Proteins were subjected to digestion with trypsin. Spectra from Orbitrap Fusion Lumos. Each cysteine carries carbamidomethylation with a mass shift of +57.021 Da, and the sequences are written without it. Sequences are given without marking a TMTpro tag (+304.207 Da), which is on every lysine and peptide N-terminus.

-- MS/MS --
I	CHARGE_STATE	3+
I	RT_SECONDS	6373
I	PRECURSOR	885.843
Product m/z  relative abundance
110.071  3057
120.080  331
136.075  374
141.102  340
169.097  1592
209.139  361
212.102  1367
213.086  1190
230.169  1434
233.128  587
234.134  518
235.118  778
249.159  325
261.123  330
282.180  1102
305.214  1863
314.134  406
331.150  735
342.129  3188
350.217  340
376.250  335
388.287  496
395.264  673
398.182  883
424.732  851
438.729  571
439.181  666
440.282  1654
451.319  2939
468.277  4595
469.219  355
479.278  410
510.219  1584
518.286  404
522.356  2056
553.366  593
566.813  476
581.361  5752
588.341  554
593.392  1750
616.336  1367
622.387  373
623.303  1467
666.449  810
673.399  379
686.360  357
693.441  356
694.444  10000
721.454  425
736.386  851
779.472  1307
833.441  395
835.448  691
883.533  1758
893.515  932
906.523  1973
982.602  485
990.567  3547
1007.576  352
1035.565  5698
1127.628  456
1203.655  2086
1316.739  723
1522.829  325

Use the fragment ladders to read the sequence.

For precursor m/z 885.843 and charge 3+: neutral mass 2654.507 Da.

Stepping through the y ions from the C-terminus, beginning from water plus a proton (19.018):
y1 451.319: +432.301 = K(+304.21)
y2 522.356: +71.037 = A
y3 593.392: +71.036 = A
y4 779.472: +186.080 = W
y5 893.515: +114.043 = N
y6 990.567: +97.052 = P
y7 1127.628: +137.061 = H
Remaining mass between the last y ion and MH+: 1527.89 = an unread stretch

For the b series, read from the N-terminus and start from a proton (1.007):
b1 468.277: +467.270 = Y with the terminal +304.21
b2 581.361: +113.084 = L/I
b3 694.444: +113.083 = L/I
b5 906.523: +212.079 = a gap that could be D + P
b6 1035.565: +129.042 = E
b8 1203.655: +168.090 = a gap that could be A + P
b9 1316.739: +113.084 = L/I

Given the precursor mass, the b ion at 1316.739 and the y ion at 1127.628 break bonds that are 212.15 apart: a gap that could be L/I + V

Sequence with mass gaps: YLL(212.079 Da)E(168.090 Da)L(212.15 Da)HPNWAAK. Mass does not tell L from I, so L stands for either.

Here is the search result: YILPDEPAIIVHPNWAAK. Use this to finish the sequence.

212.079: PD, 212.080 by calculation
168.090: PA, 168.090 by calculation
212.15: IV, 212.152 by calculation
Calculated mass 2654.508 Da; observed 2654.507 Da.

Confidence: 99%
Fragment assignments:
- 451.319: y1 +K
- 522.356: y2 +A
- 593.392: y3 +A
- 779.472: y4 +W
- 893.515: y5 +N
- 990.567: y6 +P
- 1127.628: y7 +H
- 468.277: b1 +Y
- 581.361: b2 +I
- 694.444: b3 +L
- 906.523: b5 +PD
- 1035.565: b6 +E
- 1203.655: b8 +PA
- 1316.739: b9 +I
- 440.282: a1
- 553.366: a2
- 666.449: a3
- 1007.576: a6
- 141.102: PA-CO internal
- 169.097: PA internal
- 212.102: PN internal
- 213.086: PD internal
- 235.118: HP internal
- 282.180: PAI internal
- 342.129: PDE internal
- 350.217: IVH internal
- 395.264: PAII internal
- 398.182: PNW internal
- 439.181: PDEP internal
- 469.219: PNWA internal
- 510.219: PDEPA internal
- 623.303: PDEPAI internal
- 110.071: Imm-H
- 136.075: Imm-Y
- 305.214: tag ion